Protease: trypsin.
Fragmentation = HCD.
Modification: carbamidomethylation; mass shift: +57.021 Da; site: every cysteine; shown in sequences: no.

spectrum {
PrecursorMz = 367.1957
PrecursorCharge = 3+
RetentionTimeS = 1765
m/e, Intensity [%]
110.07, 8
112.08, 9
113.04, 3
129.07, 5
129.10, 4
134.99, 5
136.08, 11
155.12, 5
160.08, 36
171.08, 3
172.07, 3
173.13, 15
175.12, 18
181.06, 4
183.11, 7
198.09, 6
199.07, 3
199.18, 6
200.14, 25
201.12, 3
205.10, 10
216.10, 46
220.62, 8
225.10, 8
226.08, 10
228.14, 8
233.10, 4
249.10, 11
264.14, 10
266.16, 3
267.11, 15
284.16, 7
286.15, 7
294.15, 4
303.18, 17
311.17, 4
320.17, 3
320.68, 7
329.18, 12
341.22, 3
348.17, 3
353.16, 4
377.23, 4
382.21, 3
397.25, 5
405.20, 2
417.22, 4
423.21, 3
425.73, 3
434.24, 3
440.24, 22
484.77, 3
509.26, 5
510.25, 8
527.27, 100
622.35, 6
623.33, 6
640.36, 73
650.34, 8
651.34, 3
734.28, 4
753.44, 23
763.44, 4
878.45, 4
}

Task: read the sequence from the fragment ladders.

Precursor (3+) at m/z 367.1957: neutral mass 1098.565 Da.

From a start of water plus a proton (19.018), the y ions read from the C-terminal end:
y1 175.12: +156.10 = R
y2 303.18: +128.06 = Q
y3 440.24: +137.06 = H
y4 527.27: +87.03 = S
y5 640.36: +113.09 = L/I
y6 753.44: +113.08 = L/I
The gap from the last y ion to the whole peptide (MH+) is 346.13, which corresponds to a stretch of undetermined residues

Result: [346.13 Da]LLSHQR, incomplete where a mass is shown. Each L may be isoleucine.

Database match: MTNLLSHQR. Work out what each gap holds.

Gap 346.13 -> MTN (346.131)
The whole peptide comes to 1098.560 Da, against 1098.565 measured.

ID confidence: secure, 99%
Fragment matches:
* 110.07 = imm H
* 173.13 = int(LS-CO)
* 175.12 = y1
* 183.11 = int(LS-H2O)
* 198.09 = int(TN-H2O)
* 200.14 = int(NL-CO)
* 201.12 = int(LS)
* 205.10 = a2
* 216.10 = int(TN)
* 220.62 = y3++
* 225.10 = int(SH)
* 228.14 = int(NL)
* 233.10 = b2
* 264.14 = y4++
* 286.15 = y2-NH3
* 303.18 = y2
* 311.17 = int(TNL-H2O)
* 320.68 = y5++
* 329.18 = int(TNL)
* 341.22 = int(NLL)
* 353.16 = int(SHQ)
* 377.23 = y6++
* 423.21 = y3-NH3
* 425.73 = y7-NH3++
* 434.24 = y7++
* 440.24 = y3
* 484.77 = y8++
* 509.26 = y4-H2O
* 510.25 = y4-NH3
* 527.27 = y4
* 622.35 = y5-H2O
* 623.33 = y5-NH3
* 640.36 = y5
* 753.44 = y6